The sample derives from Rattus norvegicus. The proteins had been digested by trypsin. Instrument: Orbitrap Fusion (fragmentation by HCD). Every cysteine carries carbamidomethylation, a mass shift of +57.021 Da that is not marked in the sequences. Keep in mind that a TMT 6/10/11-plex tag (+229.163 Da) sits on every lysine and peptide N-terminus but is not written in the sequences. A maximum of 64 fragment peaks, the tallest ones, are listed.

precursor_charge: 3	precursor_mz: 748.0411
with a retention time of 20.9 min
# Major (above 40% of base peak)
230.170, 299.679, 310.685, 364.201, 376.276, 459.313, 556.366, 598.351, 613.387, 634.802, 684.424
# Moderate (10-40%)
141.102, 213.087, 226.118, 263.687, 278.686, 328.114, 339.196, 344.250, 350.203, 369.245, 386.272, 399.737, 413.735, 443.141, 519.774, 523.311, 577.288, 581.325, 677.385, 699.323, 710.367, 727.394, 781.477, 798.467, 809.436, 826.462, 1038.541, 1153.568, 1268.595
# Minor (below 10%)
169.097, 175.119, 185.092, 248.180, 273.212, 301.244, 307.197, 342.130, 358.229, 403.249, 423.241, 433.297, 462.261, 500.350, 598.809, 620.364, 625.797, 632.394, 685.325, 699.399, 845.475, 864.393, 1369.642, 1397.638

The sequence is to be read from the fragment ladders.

The precursor m/z of 748.0411 at charge 3+ translates to a neutral mass of 2241.101 Da.

Starting from water plus a proton (19.018), the y series reads from the C-terminus:
y1 376.276: +357.258 = K(+229.16)
y2 523.311: +147.035 = M(+15.99)
y3 620.364: +97.053 = P
y4 677.385: +57.021 = G
y6 845.475: +168.090 = tentatively A + P, order unknown
End of the y ladder to MH+: 1396.63 = an unassigned stretch

b series read N-terminus first; origin at a proton (1.007):
b1 386.272: +385.265 = R with the terminal +229.16
b3 598.351: +212.079 = tentatively D + P, order unknown
b4 727.394: +129.043 = E
b5 826.462: +99.068 = V
b7 1038.541: +212.079 = tentatively D + P, order unknown
b8 1153.568: +115.027 = D
b9 1268.595: +115.027 = D
b10 1397.638: +129.043 = E

Result: R<212.079>EV<212.079>DDE<168.090>GPM(ox)K, incomplete where a mass is shown.

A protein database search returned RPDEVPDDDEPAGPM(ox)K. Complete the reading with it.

Gap 212.079 -> PD (212.080)
Gap 212.079 -> PD (212.080)
Gap 168.090 -> PA (168.090)
Peptide mass: 2241.099 Da (calculated).

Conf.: 99%
Fragment ions: 141.10 internal PA-CO; 169.10 internal PA; 185.09 internal PD-CO; 213.09 internal PD; 226.12 internal PAG; 230.17 intact tag; 278.69 y3-CH4SO²⁺; 299.68 b3²⁺; 307.20 y4-CH4SO²⁺; 310.69 y3²⁺; 328.11 internal PDD; 339.20 y4²⁺; 342.13 internal PDE; 364.20 b4²⁺; 376.28 y1; 386.27 b1; 413.74 b5²⁺; 423.24 y6²⁺; 443.14 internal PDDD; 459.31 y2-CH4SO; 462.26 b6²⁺; 519.77 b7²⁺; 523.31 y2; 556.37 y3-CH4SO; 577.29 b8²⁺; 581.33 b3-NH3; 598.35 b3; 613.39 y4-CH4SO; 620.36 y3; 625.80 b9-H2O²⁺; 634.80 b9²⁺; 677.39 y4; 684.42 y5-CH4SO; 699.32 b10²⁺; 699.40 a4; 710.37 b4-NH3; 727.39 b4; 781.48 y6-CH4SO; 798.47 a5; 809.44 b5-NH3; 826.46 b5; 845.48 y6; 1038.54 b7; 1153.57 b8; 1268.60 b9; 1369.64 a10; 1397.64 b10